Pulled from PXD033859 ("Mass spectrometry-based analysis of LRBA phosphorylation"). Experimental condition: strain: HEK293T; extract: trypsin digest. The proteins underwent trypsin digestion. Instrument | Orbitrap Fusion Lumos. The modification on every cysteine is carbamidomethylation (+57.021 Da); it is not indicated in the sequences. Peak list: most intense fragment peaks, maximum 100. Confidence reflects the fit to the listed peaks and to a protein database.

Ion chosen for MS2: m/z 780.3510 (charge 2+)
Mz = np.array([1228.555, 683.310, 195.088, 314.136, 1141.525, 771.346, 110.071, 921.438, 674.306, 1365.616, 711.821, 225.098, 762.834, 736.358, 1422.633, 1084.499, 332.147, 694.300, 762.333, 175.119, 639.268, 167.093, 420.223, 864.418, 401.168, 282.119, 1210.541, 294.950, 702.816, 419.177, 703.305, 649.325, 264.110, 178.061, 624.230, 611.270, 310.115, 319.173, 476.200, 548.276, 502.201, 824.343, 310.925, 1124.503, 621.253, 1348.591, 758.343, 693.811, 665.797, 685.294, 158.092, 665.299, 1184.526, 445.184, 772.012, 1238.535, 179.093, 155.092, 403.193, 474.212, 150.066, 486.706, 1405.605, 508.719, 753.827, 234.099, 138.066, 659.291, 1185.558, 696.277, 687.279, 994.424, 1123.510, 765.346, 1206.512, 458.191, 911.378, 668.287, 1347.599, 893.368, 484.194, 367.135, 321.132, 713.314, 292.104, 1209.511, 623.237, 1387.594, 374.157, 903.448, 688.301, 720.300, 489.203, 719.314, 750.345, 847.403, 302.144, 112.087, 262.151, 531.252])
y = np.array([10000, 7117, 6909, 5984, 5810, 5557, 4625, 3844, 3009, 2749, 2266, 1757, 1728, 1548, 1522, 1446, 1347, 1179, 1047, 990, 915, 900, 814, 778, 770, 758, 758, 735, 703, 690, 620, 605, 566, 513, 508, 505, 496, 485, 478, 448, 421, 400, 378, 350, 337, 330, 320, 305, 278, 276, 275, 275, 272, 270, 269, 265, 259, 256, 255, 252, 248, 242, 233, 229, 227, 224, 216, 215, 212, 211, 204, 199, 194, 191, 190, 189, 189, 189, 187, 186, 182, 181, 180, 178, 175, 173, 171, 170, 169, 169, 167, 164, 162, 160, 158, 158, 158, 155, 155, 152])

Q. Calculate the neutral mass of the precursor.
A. Mass (neutral) 1558.687 Da, computed as (m/z − 1.00728) × 2.

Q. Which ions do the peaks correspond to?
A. immonium H at 110.071, immonium R-NH3 at 112.087, y1-NH3 at 158.092, a2 at 167.093, y1 at 175.119, b2 at 195.088, internal HS at 225.098, y2 at 262.151, internal GHS-H2O at 264.110, internal GHS at 282.119, y3-NH3 at 302.144, b3-H2O at 314.136, y3 at 319.173, b3 at 332.147, b4-H2O at 401.168, y4-NH3 at 403.193, b4 at 419.177, y4 at 420.223, internal HSGY at 445.184, b5-H2O at 458.191, b5 at 476.200, y5-NH3 at 531.252, y5 at 548.276, a6 at 611.270, b6-H2O at 621.253, b6 at 639.268, y6 at 649.325, y13-H2O++ at 674.306, y13++ at 683.310, y14-H2O++ at 702.816, y14-NH3++ at 703.305, y14++ at 711.821, y7 at 736.358, precursor-H2O++ at 771.346, b8 at 824.343, y8 at 864.418, b9-H2O at 893.368, b9 at 911.378, y9 at 921.438, y10 at 1084.499, y11-H2O at 1123.510, y11-NH3 at 1124.503, y11 at 1141.525, y12-H2O at 1210.541, y12 at 1228.555, y13-H2O at 1347.599, y13-NH3 at 1348.591, y13 at 1365.616, y14-NH3 at 1405.605, y14 at 1422.633

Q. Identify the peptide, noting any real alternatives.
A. HGHSGYGQSTQTGSR
Match probability: 0.99

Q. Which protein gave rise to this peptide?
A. Filaggrin-2 (FLG2, Q5D862, Homo sapiens), residues 2307 to 2321.

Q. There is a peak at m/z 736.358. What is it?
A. m/z: 736.358 | Ion: y7 | Description: the last 7 residues (STQTGSR), charge 1+

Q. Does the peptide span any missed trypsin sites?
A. Zero.